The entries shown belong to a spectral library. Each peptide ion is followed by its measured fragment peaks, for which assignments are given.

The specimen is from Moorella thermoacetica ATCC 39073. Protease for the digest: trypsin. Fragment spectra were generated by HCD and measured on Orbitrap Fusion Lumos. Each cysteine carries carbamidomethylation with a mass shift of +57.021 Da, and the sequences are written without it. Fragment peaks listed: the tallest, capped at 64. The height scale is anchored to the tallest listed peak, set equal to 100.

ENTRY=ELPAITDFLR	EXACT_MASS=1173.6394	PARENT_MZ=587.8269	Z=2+
ProductMz  rel. int.  Ion
================================
110.072    45
120.081    78         imm F
129.102    11
130.087    12
136.076    30
141.102    28
147.113    20
169.097    51
175.119    33         y1+
178.255    18
197.093    11
197.128    16
200.140    12
201.124    12
214.119    47
215.086    18
215.139    49         a2+
228.134    11
243.135    10         b2+
257.139    19
258.142    22
260.197    10
278.140    17
282.182    15         LPA internal
285.134    37
292.135    44
328.129    19
341.669    22
345.160    16
347.229    13
362.154    20
373.152    12
401.215    12
404.224    18
411.165    17
418.206    13
435.273    21         y3+
446.206    13
460.316    17
466.764    100        y8++
486.205    11
503.295    31
550.302    11         y4+
555.267    14
569.227    11
575.344    14
583.261    51
585.277    10
616.380    21
630.359    24
651.346    90         y5+
682.336    19
688.425    9
744.438    24
764.432    78         y6+
777.421    20
802.470    17
832.445    10
835.470    69         y7+
847.445    76
932.521    91         y8+
960.530    38
965.532    29
1078.620   23
Match probability: 0.99

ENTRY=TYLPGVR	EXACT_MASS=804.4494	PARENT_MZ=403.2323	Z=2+
ProductMz  rel. int.  Ion
================================
110.072    7
120.081    16
129.103    8
130.087    4
136.076    14         imm Y
143.118    4
147.113    4
155.082    4          PG internal
155.118    9
157.134    6
158.092    7          y1-NH3+
159.077    4
171.150    3
173.129    5
175.090    3
175.119    38         y1+
178.245    6
183.113    3
187.144    11
189.123    5
191.118    5
192.102    3
193.097    5
201.124    7
203.121    10
214.635    9          y4++
215.139    9
231.116    4
237.124    100        a2+
254.149    7          PGV internal
255.145    3
265.118    26         b2+
271.178    4          y5++
272.172    13
286.152    3
288.203    12
290.172    5
314.185    5          y3-NH3+
331.208    5          y3+
359.242    6
375.075    13
386.182    3
411.235    14         y4-NH3+
428.262    81         y4+
431.205    4
454.275    4
474.269    6
523.333    4
524.322    3          y5-NH3+
531.307    4
541.346    44         y5+
546.282    3
548.280    3
556.321    5
564.278    5
603.309    5
605.307    9
620.324    3
627.360    4
661.294    4
662.351    5
691.371    3
704.411    5          y6+
706.346    9
Match probability: 0.99